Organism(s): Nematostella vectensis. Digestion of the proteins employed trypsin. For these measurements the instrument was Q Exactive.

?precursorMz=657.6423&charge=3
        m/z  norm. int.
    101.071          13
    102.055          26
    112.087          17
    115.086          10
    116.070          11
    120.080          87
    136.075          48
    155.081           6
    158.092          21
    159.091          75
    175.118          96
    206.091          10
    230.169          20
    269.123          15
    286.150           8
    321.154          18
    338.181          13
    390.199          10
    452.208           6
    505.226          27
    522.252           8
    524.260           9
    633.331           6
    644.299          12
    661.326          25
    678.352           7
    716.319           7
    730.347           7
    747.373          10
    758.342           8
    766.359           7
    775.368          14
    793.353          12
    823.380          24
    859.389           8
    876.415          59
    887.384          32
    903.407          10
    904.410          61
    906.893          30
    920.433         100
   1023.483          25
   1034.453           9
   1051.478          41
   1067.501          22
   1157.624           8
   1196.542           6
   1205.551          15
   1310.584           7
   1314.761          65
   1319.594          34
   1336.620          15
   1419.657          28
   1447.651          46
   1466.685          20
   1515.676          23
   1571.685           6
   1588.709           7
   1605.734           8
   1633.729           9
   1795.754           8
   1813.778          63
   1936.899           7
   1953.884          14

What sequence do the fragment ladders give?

The precursor appears at m/z 657.6423 with charge 3+; its neutral mass is 1969.905 Da.

Take water plus a proton (19.018) as the start and read the y series from the C-terminus:
y1 175.118: +156.100 = R
y2 338.181: +163.063 = Y
y3 524.260: +186.079 = W
y5 766.359: +242.099 = possibly N + Q (order not shown)
y6 823.380: +57.021 = G
y7 920.433: +97.053 = P
y8 1067.501: +147.068 = F
y9 1196.542: +129.041 = E
y10 1310.584: +114.042 = N
y11 1466.685: +156.101 = R
Intact peptide (MH+) less the final y ion: 504.23 = possibly C(+57.02) + D, after taking off the terminal +229.16 (order not shown)

b ladder, read from the N-terminal end, beginning with a proton (1.007):
b1 390.199: +389.192 = C(+57.02) with the terminal +229.16
b2 505.226: +115.027 = D
b3 661.326: +156.100 = R
b4 775.368: +114.042 = N
b5 904.410: +129.042 = E
b6 1051.478: +147.068 = F
b8 1205.551: +154.073 = possibly G + P (order not shown)
b9 1319.594: +114.043 = N
b10 1447.651: +128.057 = Q
b11 1633.729: +186.078 = W
Last b ion to MH+ minus water: 319.17 = possibly R + Y (order not shown)

So the match is (+229.16)-C(+57.02)DRNEFPGNQWYR, and its mass works out to 1969.906 Da.

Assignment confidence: very high
Ions assigned: 101.071 [imm. Q]; 102.055 [imm. E]; 112.087 [imm. R-NH3]; 120.080 [imm. F]; 136.075 [imm. Y]; 155.081 [internal PG]; 158.092 [y1-NH3]; 159.091 [imm. W]; 175.118 [y1]; 230.169 [tag ion]; 269.123 [internal PGN]; 321.154 [y2-NH3]; 338.181 [y2]; 390.199 [b1]; 452.208 [y7-NH3++]; 505.226 [b2]; 524.260 [y3]; 633.331 [a3]; 644.299 [b3-NH3]; 661.326 [b3]; 747.373 [a4]; 758.342 [b4-NH3]; 766.359 [y5]; 775.368 [b4]; 823.380 [y6]; 876.415 [a5]; 887.384 [b5-NH3]; 903.407 [y7-NH3]; 904.410 [b5]; 920.433 [y7]; 1023.483 [a6]; 1034.453 [b6-NH3]; 1051.478 [b6]; 1067.501 [y8]; 1196.542 [y9]; 1205.551 [b8]; 1310.584 [y10]; 1319.594 [b9]; 1419.657 [a10]; 1447.651 [b10]; 1466.685 [y11]; 1605.734 [a11]; 1633.729 [b11]